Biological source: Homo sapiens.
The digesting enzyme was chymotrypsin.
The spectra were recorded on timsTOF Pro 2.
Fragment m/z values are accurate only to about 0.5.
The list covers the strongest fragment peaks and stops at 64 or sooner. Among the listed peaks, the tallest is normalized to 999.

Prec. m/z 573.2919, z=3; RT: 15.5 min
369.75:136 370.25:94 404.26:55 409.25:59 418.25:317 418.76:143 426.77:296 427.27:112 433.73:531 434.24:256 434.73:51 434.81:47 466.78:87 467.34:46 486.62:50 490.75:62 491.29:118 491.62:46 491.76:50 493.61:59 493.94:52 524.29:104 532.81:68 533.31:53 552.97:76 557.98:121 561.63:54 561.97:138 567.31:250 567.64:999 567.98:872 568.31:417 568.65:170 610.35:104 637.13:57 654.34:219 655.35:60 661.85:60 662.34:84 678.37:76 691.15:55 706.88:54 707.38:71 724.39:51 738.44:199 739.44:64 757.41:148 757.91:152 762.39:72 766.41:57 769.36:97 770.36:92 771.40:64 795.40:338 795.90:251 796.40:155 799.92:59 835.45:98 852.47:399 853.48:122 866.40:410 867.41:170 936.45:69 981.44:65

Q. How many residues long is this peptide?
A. A total of 14 residues.

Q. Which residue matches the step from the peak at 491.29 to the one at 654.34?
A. Spacing 163.05 -> tyrosine (Y), residue mass 163.06.

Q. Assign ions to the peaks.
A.
491.29 y4+
654.34 y5+ +Y
769.36 y6+ +D
866.40 y7+ +P
433.73 y7++
490.75 y8++ +N
795.40 y13++
738.44 b6+
369.75 b6++
852.47 b7+ +N
426.77 b7++
532.81 b9++ +PD
678.37 b11++ +YK
706.88 b12++ +G
757.41 b13++ +T
567.64 parent-H2O+++
655.35 y5+ isotope
739.44 b6+ isotope
853.48 b7+ isotope
867.41 y7+ isotope

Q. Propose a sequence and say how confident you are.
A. KPRQIDNPDYKGTW
Est. probability: 99%

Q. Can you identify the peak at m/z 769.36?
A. The annotation at m/z 769.36 is y6+, which stands for the last 6 residues (DYKGTW), charge 1+.

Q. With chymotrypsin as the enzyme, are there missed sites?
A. 1 in total, after Y10.